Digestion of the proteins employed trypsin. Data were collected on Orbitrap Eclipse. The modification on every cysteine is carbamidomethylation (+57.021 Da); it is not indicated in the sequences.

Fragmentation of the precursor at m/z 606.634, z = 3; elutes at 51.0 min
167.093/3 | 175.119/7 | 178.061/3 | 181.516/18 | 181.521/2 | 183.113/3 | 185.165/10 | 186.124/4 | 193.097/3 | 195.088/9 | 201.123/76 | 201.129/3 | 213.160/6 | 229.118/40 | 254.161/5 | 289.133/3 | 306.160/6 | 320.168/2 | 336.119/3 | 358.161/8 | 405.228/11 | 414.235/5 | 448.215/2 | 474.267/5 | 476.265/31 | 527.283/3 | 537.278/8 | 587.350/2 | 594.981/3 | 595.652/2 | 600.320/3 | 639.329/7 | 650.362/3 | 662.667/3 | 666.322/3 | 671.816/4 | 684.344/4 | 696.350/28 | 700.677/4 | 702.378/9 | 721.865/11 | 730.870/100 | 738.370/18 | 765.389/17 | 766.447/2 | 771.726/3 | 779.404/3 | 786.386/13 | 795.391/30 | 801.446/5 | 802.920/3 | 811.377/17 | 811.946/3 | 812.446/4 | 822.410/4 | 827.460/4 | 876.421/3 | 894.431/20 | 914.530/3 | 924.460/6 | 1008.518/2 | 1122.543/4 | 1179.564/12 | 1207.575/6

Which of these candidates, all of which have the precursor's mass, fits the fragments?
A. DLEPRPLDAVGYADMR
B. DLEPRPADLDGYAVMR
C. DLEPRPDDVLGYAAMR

Pick B, DLEPRPADLDGYAVMR. Series b and y, matched ions: 8 for A, 19 for B and 7 for C.

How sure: 99%
Identified fragments:
  175.12 y1+
  201.12 a2+
  229.12 b2+
  254.16 int PR
  289.13 y2-NH3+
  306.16 y2+
  320.17 y5++
  336.12 int DGY
  358.16 b3+
  405.23 y3+
  476.27 y4+
  537.28 int PRPAD
  639.33 y5+
  650.36 int PRPADL
  671.82 b12++
  696.35 y6+
  721.87 y13-H2O++
  730.87 y13++
  779.40 b7+
  786.39 y14-H2O++
  795.39 y14++
  811.38 y7+
  876.42 b8-H2O+
  894.43 b8+
  924.46 y8+
  1122.54 b10+
  1179.56 b11+
  1207.58 y11+